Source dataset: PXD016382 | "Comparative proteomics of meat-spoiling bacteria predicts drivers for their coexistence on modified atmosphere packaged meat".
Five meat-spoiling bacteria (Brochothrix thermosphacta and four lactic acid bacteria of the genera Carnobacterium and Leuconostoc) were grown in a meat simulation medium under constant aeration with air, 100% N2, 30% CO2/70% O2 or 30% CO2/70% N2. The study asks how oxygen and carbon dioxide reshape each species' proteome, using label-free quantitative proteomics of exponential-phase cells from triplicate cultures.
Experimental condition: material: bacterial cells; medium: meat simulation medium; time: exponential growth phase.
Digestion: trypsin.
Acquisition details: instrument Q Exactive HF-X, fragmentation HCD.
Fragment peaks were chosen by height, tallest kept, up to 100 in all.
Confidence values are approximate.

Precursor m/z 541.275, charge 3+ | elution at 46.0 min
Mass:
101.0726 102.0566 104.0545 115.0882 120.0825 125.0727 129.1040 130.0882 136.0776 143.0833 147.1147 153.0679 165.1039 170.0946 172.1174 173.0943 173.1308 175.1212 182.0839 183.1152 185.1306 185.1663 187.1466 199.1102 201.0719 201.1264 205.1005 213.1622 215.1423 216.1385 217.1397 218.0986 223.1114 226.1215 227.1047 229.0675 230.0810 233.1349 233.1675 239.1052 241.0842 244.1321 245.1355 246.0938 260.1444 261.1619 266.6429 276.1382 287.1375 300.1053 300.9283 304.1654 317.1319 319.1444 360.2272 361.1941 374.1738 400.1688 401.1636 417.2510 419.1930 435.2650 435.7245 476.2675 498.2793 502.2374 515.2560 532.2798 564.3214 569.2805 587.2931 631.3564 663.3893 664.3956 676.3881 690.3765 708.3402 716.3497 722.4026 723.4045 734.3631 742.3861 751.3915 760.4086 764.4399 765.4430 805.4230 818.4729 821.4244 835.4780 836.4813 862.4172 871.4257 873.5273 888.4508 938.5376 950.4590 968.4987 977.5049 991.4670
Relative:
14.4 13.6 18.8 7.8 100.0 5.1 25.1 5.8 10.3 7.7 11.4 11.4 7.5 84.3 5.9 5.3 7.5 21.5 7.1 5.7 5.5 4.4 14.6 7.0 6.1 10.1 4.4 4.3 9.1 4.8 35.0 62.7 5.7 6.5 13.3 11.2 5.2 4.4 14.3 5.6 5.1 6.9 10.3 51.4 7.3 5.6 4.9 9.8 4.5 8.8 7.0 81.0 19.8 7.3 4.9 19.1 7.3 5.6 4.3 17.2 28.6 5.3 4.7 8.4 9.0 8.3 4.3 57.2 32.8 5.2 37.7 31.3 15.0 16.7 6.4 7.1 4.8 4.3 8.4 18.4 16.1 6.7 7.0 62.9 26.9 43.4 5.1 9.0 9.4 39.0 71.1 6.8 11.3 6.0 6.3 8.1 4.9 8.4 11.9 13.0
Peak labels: Q immonium 101.0726, E immonium 102.0566, M immonium 104.0545, F immonium 120.0825, y1 175.1212, b2 260.1444, y4 2+ 266.6429, y2-NH3 287.1375, y2 304.1654, b3 361.1941, internal-PEF 374.1738, y3 419.1930, y7-H2O 2+ 435.7245, internal-PEFQ 502.2374, y4-NH3 515.2560, y4 532.2798, b5-H2O 569.2805, b5 587.2931, b6-H2O 716.3497, b6 734.3631, y6-H2O 742.3861, b7 862.4172, y7-NH3 871.4257, y7 888.4508, b8 991.4670
Match: KMTPEFQEVLDER - confident
Modifications: none
Intensity explained: 32%
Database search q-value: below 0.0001
Observed mass: 1620.803 Da
Order not fixed by the main ion series: K1-M2, P4-E5
Probably co-isolated: NMATVFGNVK (2+, m/z 540.79): y1 147.1147, b2 246.0938, b3 317.1319, y3 360.2272, y4 417.2510, y5 564.3214, y6 663.3893, y7 764.4399, y8 835.4780